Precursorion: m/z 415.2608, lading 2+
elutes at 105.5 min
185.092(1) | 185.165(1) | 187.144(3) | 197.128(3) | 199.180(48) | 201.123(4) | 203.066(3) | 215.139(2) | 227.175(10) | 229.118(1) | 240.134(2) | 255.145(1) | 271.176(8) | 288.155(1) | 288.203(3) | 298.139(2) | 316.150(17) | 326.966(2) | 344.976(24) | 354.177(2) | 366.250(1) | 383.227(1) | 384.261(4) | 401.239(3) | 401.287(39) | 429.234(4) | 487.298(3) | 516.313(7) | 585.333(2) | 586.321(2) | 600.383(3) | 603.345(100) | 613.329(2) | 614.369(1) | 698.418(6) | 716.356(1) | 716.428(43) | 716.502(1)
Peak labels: 199.180 is a2 | 201.123 is LS internal | 203.066 is SD internal | 227.175 is b2 | 229.118 is DL internal | 271.176 is y2-NH3 | 288.203 is y2 | 298.139 is LSD-H2O internal | 316.150 is LSD internal | 384.261 is y3-NH3 | 401.239 is a4 | 401.287 is y3 | 429.234 is b4 | 516.313 is y4 | 585.333 is y5-H2O | 586.321 is y5-NH3 | 603.345 is y5 | 698.418 is y6-H2O | 716.428 is y6
Sequences that fit:
* ILSDLIR | very high
Formula: C37H68N10O11
Theoretical neutral mass: 828.5069 Da
Mass error: +0.2 ppm
Matched intensity: 84%
Protein: Lipoprotein, putative (CT0711, Q8KEH8)
Position in protein: 69-75

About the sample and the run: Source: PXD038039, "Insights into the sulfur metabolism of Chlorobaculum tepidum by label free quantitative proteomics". Biological source: Chlorobaculum tepidum TLS. Proteins were digested with trypsin. The fragmentation method was HCD.